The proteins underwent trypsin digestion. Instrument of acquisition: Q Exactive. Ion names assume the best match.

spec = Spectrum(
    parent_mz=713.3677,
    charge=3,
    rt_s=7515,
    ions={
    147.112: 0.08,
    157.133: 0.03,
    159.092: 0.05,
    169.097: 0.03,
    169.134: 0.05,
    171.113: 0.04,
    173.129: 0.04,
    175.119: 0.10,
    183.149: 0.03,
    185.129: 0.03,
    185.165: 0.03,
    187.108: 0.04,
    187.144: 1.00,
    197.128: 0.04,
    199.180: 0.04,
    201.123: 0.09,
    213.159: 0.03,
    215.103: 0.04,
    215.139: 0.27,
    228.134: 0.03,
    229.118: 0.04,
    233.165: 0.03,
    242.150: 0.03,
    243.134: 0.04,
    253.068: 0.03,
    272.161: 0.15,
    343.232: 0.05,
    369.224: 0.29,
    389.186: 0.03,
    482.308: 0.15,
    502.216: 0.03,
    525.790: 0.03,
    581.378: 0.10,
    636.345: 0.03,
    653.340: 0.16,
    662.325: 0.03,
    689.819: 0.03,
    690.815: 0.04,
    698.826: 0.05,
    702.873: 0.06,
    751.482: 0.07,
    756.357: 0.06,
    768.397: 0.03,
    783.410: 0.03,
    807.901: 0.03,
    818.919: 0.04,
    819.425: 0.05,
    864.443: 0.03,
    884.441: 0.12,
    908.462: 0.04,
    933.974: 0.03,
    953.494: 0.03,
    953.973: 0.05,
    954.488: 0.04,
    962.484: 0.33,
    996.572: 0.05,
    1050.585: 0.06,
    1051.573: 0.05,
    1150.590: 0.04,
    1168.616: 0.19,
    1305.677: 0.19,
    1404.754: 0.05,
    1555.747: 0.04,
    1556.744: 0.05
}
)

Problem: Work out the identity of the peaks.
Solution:
- internal IG, 171.113
- y1, 175.119
- internal LV-28, 185.165
- a2, 187.144
- b2-18, 197.128
- internal LV, 213.159
- b2, 215.139
- b3, 272.161
- y3, 369.224
- internal GVMT, 389.186
- y4, 482.308
- y5, 581.378
- y12^2+, 653.340
- y13^2+, 702.873
- y7, 751.482
- y14^2+, 768.397
- y15^2+, 818.919
- y15^2+ isotope, 819.425
- y16^2+, 884.441
- b18^2+, 933.974
- y18-17^2+, 953.973
- y18^2+, 962.484
- y9, 996.572
- y11, 1168.616
- y12, 1305.677
- y13, 1404.754

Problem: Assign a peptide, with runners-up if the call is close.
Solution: TIGVMTMVHGDNMGLVLPPR (high, 99%)

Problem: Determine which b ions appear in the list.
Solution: b2, b3 and b18.

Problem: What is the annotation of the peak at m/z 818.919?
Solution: m/z 818.919 is y15^2+: the last 15 residues (TMVHGDNMGLVLPPR), charge 2+.